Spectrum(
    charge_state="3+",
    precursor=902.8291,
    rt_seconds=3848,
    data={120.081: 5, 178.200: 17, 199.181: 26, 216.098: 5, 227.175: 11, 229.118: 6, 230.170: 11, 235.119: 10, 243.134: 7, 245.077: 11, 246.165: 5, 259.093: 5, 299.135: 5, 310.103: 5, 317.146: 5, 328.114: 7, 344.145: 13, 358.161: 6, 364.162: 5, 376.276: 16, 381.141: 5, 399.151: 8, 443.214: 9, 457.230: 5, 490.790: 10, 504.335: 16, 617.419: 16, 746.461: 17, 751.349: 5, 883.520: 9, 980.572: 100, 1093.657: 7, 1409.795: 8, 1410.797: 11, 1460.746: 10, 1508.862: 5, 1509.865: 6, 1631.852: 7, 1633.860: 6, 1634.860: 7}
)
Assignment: LIEESAIDEVVVTNTIPHEIQK(+229.16)
Estimated confidence: high, 90%
Mods: a TMT 6/10/11-plex tag on K22
Molecular formula: C117[13C]4H201N28[15N]O40
Intensity explained: 80%
Bond coverage: 10 of 21
Protein: Phosphoribosyl pyrophosphate synthase-associated protein 2 (Prpsap2, Q8R574)
Protein positions: 309-330
Protein's organism: Mus musculus
Precursor neutral mass: 2705.465 Da
Order not shown by the fragments: E3-V11, T13-T15
What each peak is:
980.572,y6
199.181,a2
746.461,y4
617.419,y3
376.276,y1
504.335,y2
344.145,internal DEV
230.170,tag ion
227.175,b2
245.077,internal DE
1410.797,y10 M+1
490.790,y6²⁺
235.119,internal PH
443.214,internal DEVV
883.520,y5
1409.795,y10
1093.657,y7
243.134,internal IE
229.118,internal ID
1509.865,y11 M+1
358.161,internal IDE
259.093,internal EE
364.162,internal PHE
299.135,internal TNT-H2O
1508.862,y11
317.146,internal TNT
457.230,internal IDEV
216.098,internal TN

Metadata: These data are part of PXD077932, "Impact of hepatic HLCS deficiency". Sample source (organism): Mus musculus. Sample conditions: run type: fraction series; material: liver; genotype: Hlcs floxed; time: 24 h fasted; tmt mix: eGFP-injected control and iCre-injected Hlcs liver knockout; fraction: 17. The proteins were cleaved with trypsin. How were the spectra acquired? On Orbitrap Fusion Lumos, using HCD.